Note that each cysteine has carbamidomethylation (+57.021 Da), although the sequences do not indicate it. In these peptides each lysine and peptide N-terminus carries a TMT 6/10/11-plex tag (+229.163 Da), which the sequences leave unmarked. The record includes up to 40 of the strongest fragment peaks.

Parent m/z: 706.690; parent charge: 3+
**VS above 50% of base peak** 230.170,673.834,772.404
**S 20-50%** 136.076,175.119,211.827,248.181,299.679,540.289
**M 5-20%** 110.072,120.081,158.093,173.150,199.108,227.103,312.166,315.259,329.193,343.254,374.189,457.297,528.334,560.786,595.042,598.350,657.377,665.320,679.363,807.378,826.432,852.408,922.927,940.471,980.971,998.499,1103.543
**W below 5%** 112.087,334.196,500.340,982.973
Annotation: 175.12 -> y1 +R, 329.19 -> y3 +PG, 540.29 -> y5 +PN, 560.79 -> y9²⁺, 673.83 -> y11²⁺ +PE, 343.25 -> b1 +I, 457.30 -> b2 +N, 528.33 -> b3 +A, 657.38 -> b4 +E, 772.40 -> b5 +D, 998.50 -> b7 +PE, 158.09 -> y1-NH3, 312.17 -> y3-NH3, 679.36 -> y6-NH3, 826.43 -> y7-NH3, 940.47 -> y8-NH3, 1103.54 -> y9-NH3, 665.32 -> y11-NH3²⁺, 315.26 -> a1, 500.34 -> a3, 199.11 -> int PE-CO, 227.10 -> int PE, 807.38 -> int PEYNFR, 112.09 -> immonium R-NH3, 120.08 -> immonium F, 136.08 -> immonium Y, 230.17 -> whole tag
Interpretation: INAEDPEYNFRPNPGR, very strong, 99%
Monoisotopic mass: 2117.0493 Da; Explained intensity: 75%; Backbone bonds with an ion: 9 of 15; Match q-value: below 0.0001; Source protein: Biotin carboxylase (accC, Q54755); Residues: 340-355; Precursor neutral mass: 2117.048 Da; Residues the ladder does not order: P6-E7, Y8-R11, P12-N13, P14-G15

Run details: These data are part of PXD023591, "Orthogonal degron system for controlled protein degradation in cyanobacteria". Origin (species): Synechococcus elongatus PCC 7942 = FACHB-805. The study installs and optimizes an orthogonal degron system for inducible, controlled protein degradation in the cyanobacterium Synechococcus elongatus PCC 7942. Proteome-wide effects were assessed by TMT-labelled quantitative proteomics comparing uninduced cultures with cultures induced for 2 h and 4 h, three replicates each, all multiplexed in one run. Recorded for this sample: strain: PCC 7942; method: TMT labelling, nanoLC-MS/MS Q Exactive HF-X, HCD DDA; mixed conditions: uninduced, 2 h induced, 4 h induced degron system (3 replicates each). The proteins were cleaved with trypsin.